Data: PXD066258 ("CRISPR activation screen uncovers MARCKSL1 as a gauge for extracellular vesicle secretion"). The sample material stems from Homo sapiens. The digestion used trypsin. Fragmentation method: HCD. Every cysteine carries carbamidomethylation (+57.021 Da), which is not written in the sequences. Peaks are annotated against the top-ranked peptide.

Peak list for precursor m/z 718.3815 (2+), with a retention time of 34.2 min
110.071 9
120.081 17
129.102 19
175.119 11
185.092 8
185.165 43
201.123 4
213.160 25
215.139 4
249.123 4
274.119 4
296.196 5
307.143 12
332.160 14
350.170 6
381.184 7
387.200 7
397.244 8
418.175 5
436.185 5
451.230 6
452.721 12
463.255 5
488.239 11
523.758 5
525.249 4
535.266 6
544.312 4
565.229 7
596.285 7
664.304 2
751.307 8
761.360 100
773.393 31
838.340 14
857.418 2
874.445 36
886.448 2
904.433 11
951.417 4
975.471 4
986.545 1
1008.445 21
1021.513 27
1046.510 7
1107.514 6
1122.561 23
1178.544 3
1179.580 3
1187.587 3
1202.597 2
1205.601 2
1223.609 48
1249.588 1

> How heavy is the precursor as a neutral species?
Applying (m/z − 1.00728) × 2 yields 1434.748 Da.

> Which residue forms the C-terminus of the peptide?
That is arginine (R).

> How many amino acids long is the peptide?
Peptide length = 12 residues.

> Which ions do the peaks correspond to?
y1 (175.119), y4 (535.266), y5 (664.304), y6 (761.360), y6^2 (381.184), y7 (874.445), y8 (1021.513), y9 (1122.561), y10 (1223.609), b2 (213.160), y7-NH3 (857.418), y10-H2O (1205.601), b3-H2O (296.196), b4-H2O (397.244), b5-H2O (544.312), a2 (185.165), SL internal (201.123), IT internal (215.139), TF internal (249.123), TTF-H2O internal (332.160), TTF internal (350.170), ITTF internal (463.255), imm. F (120.081)

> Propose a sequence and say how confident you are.
1. VITTFLPECSLR (very strong, 99%)

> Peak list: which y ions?
y1, y4, y5, y6, y7, y8, y9 and y10.

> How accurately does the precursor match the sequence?
The deviation from the calculated m/z of 718.3843 is -3.9 ppm.

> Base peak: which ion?
Assignment for m/z 761.360: y6, i.e. the last 6 residues (PECSLR), charge 1+.